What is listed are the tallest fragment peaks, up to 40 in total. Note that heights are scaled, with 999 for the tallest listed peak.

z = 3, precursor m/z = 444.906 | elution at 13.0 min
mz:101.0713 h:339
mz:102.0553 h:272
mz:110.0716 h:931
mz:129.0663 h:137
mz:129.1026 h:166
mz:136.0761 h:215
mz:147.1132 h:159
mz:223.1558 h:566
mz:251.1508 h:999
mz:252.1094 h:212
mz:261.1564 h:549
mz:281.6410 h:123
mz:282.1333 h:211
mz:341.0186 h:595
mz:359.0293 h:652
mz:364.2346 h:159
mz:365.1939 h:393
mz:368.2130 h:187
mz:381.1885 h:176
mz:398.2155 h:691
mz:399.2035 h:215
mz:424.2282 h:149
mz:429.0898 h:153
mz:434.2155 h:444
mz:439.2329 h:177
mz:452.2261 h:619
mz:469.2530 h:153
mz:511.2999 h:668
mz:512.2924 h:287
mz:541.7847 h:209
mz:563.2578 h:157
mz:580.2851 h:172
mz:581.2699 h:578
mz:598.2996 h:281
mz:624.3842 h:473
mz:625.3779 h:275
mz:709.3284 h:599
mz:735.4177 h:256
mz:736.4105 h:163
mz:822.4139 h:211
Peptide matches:
* HLGGSQ[+0.9840]QLLHNK: 90%
* HLGGSQQ[+0.9840]LLHNK: 5%
PTMs: deamidation on Q6
Molecular formula: C57H93N19O18
Calculated mass: 1331.6946 Da
Matched intensity: 74%
Backbone bonds with an ion: 9 of 11
Observed mass: 1331.696 Da
Order taken from the database: H1-L2
Peak annotations for the first candidate: {"imm Q": 101.0713, "imm H": 110.0716, "y1-H2O": 129.1026, "y1": 147.1132, "a2": 223.1558, "b2": 251.1508, "HN internal": 252.1094, "y2": 261.1564, "b6-H2O++": 282.1333, "LLH internal": 364.2346, "b4": 365.1939, "y6-NH3++": 368.2130, "y3-NH3": 381.1885, "y3": 398.2155, "a5": 424.2282, "b5-H2O": 434.2155, "precursor-NH3+++": 439.2329, "b5": 452.2261, "y4": 511.2999, "y10++": 541.7847, "b6-H2O": 563.2578, "b6": 581.2699, "y5": 624.3842, "b7": 709.3284, "y6-NH3": 735.4177, "b8": 822.4139}

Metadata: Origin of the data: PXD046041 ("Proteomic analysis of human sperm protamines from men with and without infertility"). The sample derives from Homo sapiens. Experimental condition: material: sperm; extract: acid-extracted protamines, gel bands of protamine 1 and 2. The enzyme used for digestion was trypsin. MS used: Orbitrap Fusion Lumos.